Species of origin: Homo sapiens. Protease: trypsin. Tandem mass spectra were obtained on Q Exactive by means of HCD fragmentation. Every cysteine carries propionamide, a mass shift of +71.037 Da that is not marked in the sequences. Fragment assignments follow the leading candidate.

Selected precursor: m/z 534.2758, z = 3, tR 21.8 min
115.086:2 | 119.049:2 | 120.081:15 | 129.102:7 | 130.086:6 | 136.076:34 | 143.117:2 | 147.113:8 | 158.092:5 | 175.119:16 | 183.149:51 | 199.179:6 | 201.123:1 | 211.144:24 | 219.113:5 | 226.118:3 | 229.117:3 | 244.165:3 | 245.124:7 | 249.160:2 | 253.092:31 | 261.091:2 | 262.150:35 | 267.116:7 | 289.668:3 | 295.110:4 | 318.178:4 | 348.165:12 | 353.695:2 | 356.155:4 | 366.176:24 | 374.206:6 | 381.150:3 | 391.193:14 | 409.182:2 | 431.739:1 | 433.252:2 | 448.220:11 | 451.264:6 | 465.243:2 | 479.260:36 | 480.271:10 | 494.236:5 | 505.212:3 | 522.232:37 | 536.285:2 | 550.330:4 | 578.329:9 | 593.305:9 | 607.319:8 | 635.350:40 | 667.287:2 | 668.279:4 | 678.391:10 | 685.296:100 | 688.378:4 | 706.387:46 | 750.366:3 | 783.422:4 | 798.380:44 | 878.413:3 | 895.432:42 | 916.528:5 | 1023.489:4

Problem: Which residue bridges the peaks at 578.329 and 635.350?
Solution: Observed 57.021, residue mass 57.021, matched to glycine (G).

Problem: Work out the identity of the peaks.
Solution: 136.076 imm. Y, 158.092 y1-17, 175.119 y1, 183.149 int PL-28, 201.123 int DL-28, 211.144 int PL, 226.118 int GAP, 229.117 int DL, 245.124 y2-17, 253.092 b2, 261.091 int ME, 262.150 y2, 267.116 int YM-28, 289.668 b5^2, 295.110 int YM, 318.178 b6^2, 348.165 b3-18, 353.695 b7^2, 366.176 b3, 374.206 int PLY, 391.193 y3, 448.220 y7^2, 451.264 a4, 479.260 b4, 522.232 y4, 550.330 a5, 578.329 b5, 635.350 b6, 667.287 y5-18, 678.391 a7, 685.296 y5, 688.378 b7-18, 706.387 b7, 798.380 y6, 878.413 y7-17, 895.432 y7, 916.528 b9, 1023.489 y9

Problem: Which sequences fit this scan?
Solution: HDLLVGAPLYMESR (confidence 99%)

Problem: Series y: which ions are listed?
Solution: y1, y2, y3, y4, y5, y6, y7 and y9.

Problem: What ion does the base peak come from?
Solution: m/z 685.296, ion y5, the last 5 residues (YMESR), charge 1+.

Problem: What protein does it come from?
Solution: Integrin alpha-IIb (ITGA2B, P08514), residues 335 to 348.

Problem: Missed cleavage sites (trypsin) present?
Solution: It has none.